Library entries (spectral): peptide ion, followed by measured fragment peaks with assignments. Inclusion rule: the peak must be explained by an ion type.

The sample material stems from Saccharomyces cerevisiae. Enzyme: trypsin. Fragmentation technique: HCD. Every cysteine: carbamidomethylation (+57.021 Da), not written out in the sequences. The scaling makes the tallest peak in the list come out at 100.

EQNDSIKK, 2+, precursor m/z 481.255
84.045 44 imm E-18
84.081 73 imm K-17
86.097 34 imm L/I
87.056 6 imm N
101.108 7 imm K
102.055 26 a1
129.103 99 y1-18
130.087 38 y1-17
147.113 65 y1
230.078 12 int ND
240.099 45 b2-18
241.083 7 b2-17
242.187 6 int IK
257.199 11 y2-18
258.110 10 b2
275.209 37 y2
299.100 10 int NDS-18
317.111 8 int NDS
354.143 13 b3-18
388.293 9 y3
407.726 13 y7-18^2
408.220 19 y7-17^2
469.170 11 b4-18
472.247 100 precursor-18^2
475.325 29 y4
556.202 11 b5-18
590.352 21 y5
687.371 10 y6-17
704.396 62 y6
Match confidence: very high

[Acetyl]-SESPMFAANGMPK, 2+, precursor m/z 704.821
102.055 26 a1
104.053 10 imm M
120.081 14 imm F
129.103 20 y1-18
130.051 36 b1
130.087 8 y1-17
147.114 19 y1
185.093 7 int SP
189.089 7 int ES-28
199.073 25 int ES-18
201.107 36 int PM-28
217.084 9 int ES
226.157 12 y2-18
229.102 34 int PM
241.084 100 b2-18
244.168 81 y2
259.095 20 b2
318.132 13 a3
328.117 36 b3-18
346.128 22 b3
375.210 7 y3
376.172 19 int PMF
425.171 23 b4-18
432.231 21 y4
443.181 22 b4
447.210 12 int PMFA
532.261 43 y10^2
546.275 14 y5
574.224 10 b5
617.313 31 y6
688.350 47 y7
835.420 70 y8
966.460 29 y9
1046.490 6 y10-17
1063.514 82 y10
1150.546 10 y11
Match confidence: very high

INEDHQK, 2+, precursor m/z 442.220
84.045 5 imm E-18
84.081 42 imm K-17
86.097 100 imm L/I
87.056 11 imm N
88.040 5 imm D
102.056 7 imm E
110.072 38 imm H
129.103 79 y1-18
130.087 34 y1-17
147.114 86 y1
258.147 7 y2-17
412.234 7 y3
527.264 8 y4
656.306 7 y5
753.324 6 y6-17
770.349 21 y6
Match confidence: very high